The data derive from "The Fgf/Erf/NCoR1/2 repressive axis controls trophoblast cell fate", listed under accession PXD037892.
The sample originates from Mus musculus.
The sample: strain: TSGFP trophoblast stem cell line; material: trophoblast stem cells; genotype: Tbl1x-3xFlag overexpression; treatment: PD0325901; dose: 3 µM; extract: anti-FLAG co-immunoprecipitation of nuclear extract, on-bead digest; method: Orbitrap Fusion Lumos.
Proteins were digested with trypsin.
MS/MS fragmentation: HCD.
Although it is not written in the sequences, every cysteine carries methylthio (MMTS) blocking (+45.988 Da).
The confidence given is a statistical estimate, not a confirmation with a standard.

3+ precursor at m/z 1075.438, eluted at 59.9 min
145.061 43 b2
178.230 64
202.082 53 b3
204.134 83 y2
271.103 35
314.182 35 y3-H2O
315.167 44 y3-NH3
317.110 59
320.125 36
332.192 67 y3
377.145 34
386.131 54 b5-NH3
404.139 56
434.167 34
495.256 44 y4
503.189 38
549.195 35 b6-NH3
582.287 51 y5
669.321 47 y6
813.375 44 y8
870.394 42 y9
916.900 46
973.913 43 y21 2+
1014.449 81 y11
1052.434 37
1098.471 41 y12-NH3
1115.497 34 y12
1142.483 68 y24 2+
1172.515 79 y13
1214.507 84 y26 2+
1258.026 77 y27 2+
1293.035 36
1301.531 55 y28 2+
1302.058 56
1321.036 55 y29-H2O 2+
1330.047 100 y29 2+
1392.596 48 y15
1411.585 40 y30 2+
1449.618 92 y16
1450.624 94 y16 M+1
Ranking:
1) SGGNSYGSSGSSSYN(+0.98)TGSHGGYGTGSGGSSSYQGK: moderate
2) SGGN(+0.98)SYGSSGSSSYNTGSHGGYGTGSGGSSSYQGK: very low
The doubt is over which residue is modified.